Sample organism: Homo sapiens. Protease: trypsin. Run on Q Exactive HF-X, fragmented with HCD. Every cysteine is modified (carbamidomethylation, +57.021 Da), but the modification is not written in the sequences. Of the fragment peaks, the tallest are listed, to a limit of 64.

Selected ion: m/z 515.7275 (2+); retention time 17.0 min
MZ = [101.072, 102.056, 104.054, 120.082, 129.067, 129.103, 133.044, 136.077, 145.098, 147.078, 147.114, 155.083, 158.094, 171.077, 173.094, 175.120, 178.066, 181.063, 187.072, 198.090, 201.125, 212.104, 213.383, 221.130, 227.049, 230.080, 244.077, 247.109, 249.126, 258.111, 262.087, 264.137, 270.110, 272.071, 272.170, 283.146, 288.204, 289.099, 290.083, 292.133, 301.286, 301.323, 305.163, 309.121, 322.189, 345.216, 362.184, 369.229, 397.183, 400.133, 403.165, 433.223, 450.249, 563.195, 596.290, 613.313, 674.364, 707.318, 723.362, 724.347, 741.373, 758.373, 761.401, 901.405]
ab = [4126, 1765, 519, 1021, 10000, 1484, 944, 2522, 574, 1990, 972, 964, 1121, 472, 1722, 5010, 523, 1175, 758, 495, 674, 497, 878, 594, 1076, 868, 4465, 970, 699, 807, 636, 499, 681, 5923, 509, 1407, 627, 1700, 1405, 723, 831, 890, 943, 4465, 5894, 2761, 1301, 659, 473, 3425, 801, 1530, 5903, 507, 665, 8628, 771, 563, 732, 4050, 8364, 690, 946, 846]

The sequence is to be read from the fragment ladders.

With a charge of 2+, the precursor at m/z 515.7275 amounts to 1029.440 Da as a neutral molecule.

Reading the y ions from the C-terminus, with water plus a proton (19.018) as the start:
y1 175.120: +156.102 = R
y2 322.189: +147.069 = F
y3 450.249: +128.060 = Q
y4 613.313: +163.064 = Y
y5 741.373: +128.060 = Q
y6 901.405: +160.032 = C(+57.02)
Remainder from the last y ion to MH+: 129.04 = E

Matched peptide: ECQYQFR. Calculated mass: 1029.434 Da.

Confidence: 99%
Ion assignments:
- y(4), 613.313
- y(5), 741.373
- b(2)-H2O, 272.071
- y(3), 450.249
- y(2), 322.189
- y(1), 175.120
- immonium Q, 101.072
- y(5)-NH3, 724.347
- b(3)-H2O, 400.133
- immonium Y, 136.077
- a(1), 102.056
- CQ internal, 289.099
- y(3)-NH3, 433.223
- b(2), 290.083
- y(1)-NH3, 158.094
- immonium F, 120.082
- immonium C(cam), 133.044
- y(2)-NH3, 305.163
- y(6), 901.405
- QY internal, 292.133
- y(4)-NH3, 596.290
- a(2), 262.087
- b(4)-H2O, 563.195
- QY-CO internal, 264.137